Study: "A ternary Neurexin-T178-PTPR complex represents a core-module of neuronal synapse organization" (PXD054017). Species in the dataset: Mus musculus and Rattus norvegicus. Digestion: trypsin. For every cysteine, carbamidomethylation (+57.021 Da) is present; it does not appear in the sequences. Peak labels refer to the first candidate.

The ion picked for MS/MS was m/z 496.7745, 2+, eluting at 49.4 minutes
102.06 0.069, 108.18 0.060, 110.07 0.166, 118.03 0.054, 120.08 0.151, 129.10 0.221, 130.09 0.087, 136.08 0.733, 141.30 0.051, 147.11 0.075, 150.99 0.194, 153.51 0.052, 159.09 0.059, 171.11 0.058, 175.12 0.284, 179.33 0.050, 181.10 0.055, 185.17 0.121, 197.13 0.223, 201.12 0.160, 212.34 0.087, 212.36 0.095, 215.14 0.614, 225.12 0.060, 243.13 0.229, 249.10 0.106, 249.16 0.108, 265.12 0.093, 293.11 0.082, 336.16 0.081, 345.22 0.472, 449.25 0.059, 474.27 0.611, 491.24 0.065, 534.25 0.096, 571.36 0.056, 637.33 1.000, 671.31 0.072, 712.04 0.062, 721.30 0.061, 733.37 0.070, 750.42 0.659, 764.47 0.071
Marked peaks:
- a1, 102.06
- immonium Y, 136.08
- GL internal, 171.11
- y1, 175.12
- a2, 215.14
- b2-18, 225.12
- b2, 243.13
- YE-28 internal, 265.12
- YE internal, 293.11
- y3, 345.22
- y4, 474.27
- y5, 637.33
- y6, 750.42
Candidate peptides:
- ELLYEGLR	very strong, 99%
Modifications: none
Chemical formula: C45H73N11O14
Calculated monoisotopic mass: 991.5338 Da
Precursor mass error: +0.6 ppm
Intensity explained: 63%
Backbone bonds with an ion: 5 of 7
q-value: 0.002
Stretches of unproven order: E1-L2, G6-L7